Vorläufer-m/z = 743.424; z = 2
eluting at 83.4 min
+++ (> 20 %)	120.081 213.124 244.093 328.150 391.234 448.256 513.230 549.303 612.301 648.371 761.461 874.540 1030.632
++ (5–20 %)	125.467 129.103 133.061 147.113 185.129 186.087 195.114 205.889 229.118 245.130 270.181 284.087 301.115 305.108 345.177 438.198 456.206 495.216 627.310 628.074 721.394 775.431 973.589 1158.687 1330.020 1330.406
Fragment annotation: y1 at 147.113 | y3 at 391.234 | y4 at 448.256 | y5 at 549.303 | y6 at 648.371 | y7 at 761.461 | y8 at 874.540 | y10 at 1030.632 | y11 at 1158.687 | b2 at 213.124 | b3 at 328.150 | b4 at 456.206 | b5 at 513.230 | b6 at 612.301 | y1-H2O at 129.103 | b2-H2O at 195.114 | b4-H2O at 438.198 | b5-H2O at 495.216 | a2 at 185.129 | int(QG) at 186.087 | int(LD) at 229.118 | int(DQ) at 244.093 | int(PF) at 245.130 | int(GVL) at 270.181 | int(DQG) at 301.115 | imm F at 120.081
Candidate sequences:
1. (fo)-ALDQGVLLVTGPFK, probability 0.90
Mods: formylation on the N-terminus
Theoretical neutral mass: 1484.8239 Da
Explained intensity: 86%
Neutral mass: 1484.833 Da
Order taken from the database: A1-L2, P12-F13

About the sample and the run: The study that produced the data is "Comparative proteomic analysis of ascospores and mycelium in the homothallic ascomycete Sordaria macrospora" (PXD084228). Species of origin: Sordaria macrospora. Experimental condition: genotype: wild type; medium: SWG medium. Digest: trypsin. MS instrument: Q Exactive HF | fragmentation: HCD.